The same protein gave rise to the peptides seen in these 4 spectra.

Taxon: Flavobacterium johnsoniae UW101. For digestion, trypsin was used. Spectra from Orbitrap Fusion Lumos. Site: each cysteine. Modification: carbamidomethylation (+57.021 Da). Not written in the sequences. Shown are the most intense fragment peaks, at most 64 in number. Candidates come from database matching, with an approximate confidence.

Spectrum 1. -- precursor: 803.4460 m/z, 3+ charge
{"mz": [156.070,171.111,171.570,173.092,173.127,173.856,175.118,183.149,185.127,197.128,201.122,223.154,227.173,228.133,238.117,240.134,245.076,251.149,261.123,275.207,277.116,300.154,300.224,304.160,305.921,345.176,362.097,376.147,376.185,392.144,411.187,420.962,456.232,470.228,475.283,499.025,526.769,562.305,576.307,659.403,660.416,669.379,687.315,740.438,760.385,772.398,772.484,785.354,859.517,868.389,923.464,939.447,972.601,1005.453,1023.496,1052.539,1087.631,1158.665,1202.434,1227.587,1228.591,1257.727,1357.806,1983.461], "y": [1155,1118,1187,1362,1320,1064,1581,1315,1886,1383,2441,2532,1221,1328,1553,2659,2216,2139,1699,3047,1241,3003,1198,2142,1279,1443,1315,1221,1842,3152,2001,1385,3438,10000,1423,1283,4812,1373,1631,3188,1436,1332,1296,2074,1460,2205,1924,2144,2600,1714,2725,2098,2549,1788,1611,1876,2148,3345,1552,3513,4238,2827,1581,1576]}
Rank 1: KSETENLHLVVADLSLALAEKK
Confidence: 0.99
Peak identities: 470.228 b8^2; 526.769 b9^2; 1158.665 y11; 659.403 y6; 275.207 y2; 300.154 internal ADL; 1257.727 y12; 859.517 y8; 972.601 y9; 1087.631 y10; 785.354 b7-17; 939.447 b8; 772.484 y7; 1052.539 b9; 576.307 b10^2; 345.176 b3; 475.283 y4; 173.092 b3^2

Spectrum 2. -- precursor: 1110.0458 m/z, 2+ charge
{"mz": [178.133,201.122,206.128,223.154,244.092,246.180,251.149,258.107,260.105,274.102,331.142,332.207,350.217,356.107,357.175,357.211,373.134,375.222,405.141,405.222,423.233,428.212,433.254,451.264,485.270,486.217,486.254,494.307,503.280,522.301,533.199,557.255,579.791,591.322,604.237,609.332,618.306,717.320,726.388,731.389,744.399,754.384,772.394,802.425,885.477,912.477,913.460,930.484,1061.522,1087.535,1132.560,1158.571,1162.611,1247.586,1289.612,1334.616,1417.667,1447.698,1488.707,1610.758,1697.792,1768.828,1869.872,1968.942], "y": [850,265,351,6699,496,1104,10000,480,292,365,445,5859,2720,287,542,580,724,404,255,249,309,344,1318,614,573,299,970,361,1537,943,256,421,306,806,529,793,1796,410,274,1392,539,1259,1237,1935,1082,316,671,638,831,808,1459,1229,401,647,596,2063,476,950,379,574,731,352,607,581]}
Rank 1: HLVTASYISDAMQALDQEVK
Confidence: 0.99
Peak identities: 251.149 b2; 223.154 a2; 332.207 b3-18; 350.217 b3; 1334.616 y12; 802.425 y7; 618.306 y5; 503.280 y4; 1132.560 y10; 731.389 y6; 433.254 b4-18; 754.384 b7-18; 772.394 b7; 1158.571 b11; 246.180 y2; 885.477 b8; 486.254 y4-17; 1447.698 y13; 522.301 b5; 1061.522 y9; 1087.535 b10; 591.322 b6-18; 609.332 b6; 1697.792 y15; 373.134 internal DQE; 913.460 y8-17; 1247.586 y11; 930.484 y8; 451.264 b4; 1869.872 y17; 1289.612 b12; 1968.942 y18; 357.211 y3-18; 1610.758 y14; 485.270 y4-18; 357.175 internal LDQ; 744.399 a7; 244.092 internal DQ; 258.107 internal QE; 1417.667 b13; 331.142 internal AMQ; 375.222 y3; 1488.707 b14; 274.102 internal SDA; 494.307 a5; 1768.828 y16; 428.212 internal QALD; 912.477 y8-18; 579.791 b11^2; 486.217 internal LDQE; 260.105 internal MQ; 201.122 internal VT; 405.141 internal SDAM

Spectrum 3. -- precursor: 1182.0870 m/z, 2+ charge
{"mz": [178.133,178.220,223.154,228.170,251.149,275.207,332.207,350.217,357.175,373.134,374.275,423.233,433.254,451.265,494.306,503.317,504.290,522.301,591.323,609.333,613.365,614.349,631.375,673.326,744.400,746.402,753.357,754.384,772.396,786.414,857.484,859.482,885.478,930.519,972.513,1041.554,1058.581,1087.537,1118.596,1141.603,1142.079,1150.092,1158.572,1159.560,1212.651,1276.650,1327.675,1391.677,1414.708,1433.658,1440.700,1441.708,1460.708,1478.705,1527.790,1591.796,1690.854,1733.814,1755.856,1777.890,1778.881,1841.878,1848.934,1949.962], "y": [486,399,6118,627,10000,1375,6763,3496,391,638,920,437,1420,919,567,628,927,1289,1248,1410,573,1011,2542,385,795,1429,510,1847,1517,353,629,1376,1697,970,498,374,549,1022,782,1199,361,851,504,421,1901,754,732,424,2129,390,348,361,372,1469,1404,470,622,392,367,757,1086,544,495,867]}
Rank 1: HLVTASYISDAM(ox)QALDQEVKK
Confidence: 0.99
Peak identities: 251.149 b2; 332.207 b3-18; 223.154 a2; 350.217 b3; 631.375 y5; 1414.708 y13-64; 1212.651 y11-64; 754.384 b7-18; 885.478 b8; 772.396 b7; 1478.705 y13; 746.402 y6; 433.254 b4-18; 609.333 b6; 1527.790 y14-64; 859.482 y7; 275.207 y2; 522.301 b5; 591.323 b6-18; 1778.881 y16-64 iso1; 1087.537 b10; 614.349 y5-17; 930.519 y8; 504.290 b5-18; 374.275 y3; 451.265 b4; 1949.962 y18-64; 1150.092 parent-64^2; 744.400 a7; 1777.890 y16-64; 1276.650 y11; 1327.675 y12-64; 373.134 internal DQE; 857.484 a8; 503.317 y4; 228.170 internal VK; 1690.854 y15-64; 613.365 y5-18; 494.306 a5; 1058.581 y9; 1841.878 y16; 1158.572 b11; 972.513 b9; 1848.934 y17-64; 1591.796 y14; 1391.677 y12; 357.175 internal LDQ; 1433.658 b13; 1041.554 y9-17; 1460.708 y13-18; 1441.708 b14-64 iso1; 1440.700 b14-64

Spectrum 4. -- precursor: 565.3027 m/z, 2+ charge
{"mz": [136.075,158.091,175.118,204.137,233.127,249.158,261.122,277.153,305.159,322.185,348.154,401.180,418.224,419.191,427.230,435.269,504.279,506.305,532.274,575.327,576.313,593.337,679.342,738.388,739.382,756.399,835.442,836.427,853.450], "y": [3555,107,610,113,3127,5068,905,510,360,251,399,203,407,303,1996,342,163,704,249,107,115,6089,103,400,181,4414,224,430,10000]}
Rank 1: YIPYSALFR
Confidence: 0.99
Peak identities: 853.450 y7; 593.337 y5; 249.158 a2; 756.399 y6; 136.075 immonium Y; 233.127 internal PY-28; 427.230 y7^2; 261.122 internal PY; 506.305 y4; 175.118 y1; 277.153 b2; 836.427 y7-17; 418.224 y7-18^2; 738.388 y6-18; 348.154 internal PYS; 305.159 y2-17; 435.269 y3; 419.191 internal PYSA; 322.185 y2; 532.274 internal PYSAL; 835.442 y7-18; 576.313 y5-17; 158.091 y1-17; 575.327 y5-18; 679.342 internal PYSALF

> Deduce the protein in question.
Saccharopine dehydrogenase (NADP(+), L-lysine-forming) (Fjoh_1364, A5FK66).

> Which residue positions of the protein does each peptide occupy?
KSETENLHLVVADLSLALAEKK (23-44), HLVTASYISDAMQALDQEVK (96-115), HLVTASYISDAMQALDQEVKK (96-116), YIPYSALFR (200-208).

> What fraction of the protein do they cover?
The peptides include 52 of the 454 residues of the protein (11%).